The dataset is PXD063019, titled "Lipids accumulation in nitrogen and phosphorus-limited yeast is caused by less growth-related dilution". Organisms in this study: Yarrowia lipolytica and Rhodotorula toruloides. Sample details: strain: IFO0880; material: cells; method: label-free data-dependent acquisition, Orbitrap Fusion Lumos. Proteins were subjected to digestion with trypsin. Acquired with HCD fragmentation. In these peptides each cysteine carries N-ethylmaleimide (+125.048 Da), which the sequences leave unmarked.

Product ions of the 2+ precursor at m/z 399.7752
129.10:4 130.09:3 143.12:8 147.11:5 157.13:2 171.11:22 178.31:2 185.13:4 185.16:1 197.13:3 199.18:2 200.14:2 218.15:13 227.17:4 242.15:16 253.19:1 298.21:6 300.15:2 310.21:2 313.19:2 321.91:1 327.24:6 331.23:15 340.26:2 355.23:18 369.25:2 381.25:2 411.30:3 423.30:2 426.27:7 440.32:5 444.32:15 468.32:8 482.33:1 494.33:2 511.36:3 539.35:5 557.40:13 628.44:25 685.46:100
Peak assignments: 685.46 [y7] | 628.44 [y6] | 171.11 [b2] | 355.23 [b4] | 242.15 [b3] | 444.32 [y4] | 331.23 [y3] | 557.40 [y5] | 218.15 [y2] | 468.32 [b5] | 143.12 [a2] | 298.21 [int(ALL)] | 327.24 [a4] | 147.11 [y1] | 440.32 [a5] | 129.10 [y1-H2O] | 227.17 [int(LL)] | 185.13 [int(AL)] | 411.30 [int(ALLL)] | 130.09 [y1-NH3] | 157.13 [int(AL-CO)] | 340.26 [int(LLL)] | 199.18 [int(LL-CO)] | 200.14 [y2-H2O]
Rank 1: LGALLLAK (99%)
Modifications: none | Elemental formula: C38H71N9O9 | Bond coverage: 7 of 7 | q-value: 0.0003 | Neutral mass: 797.536 Da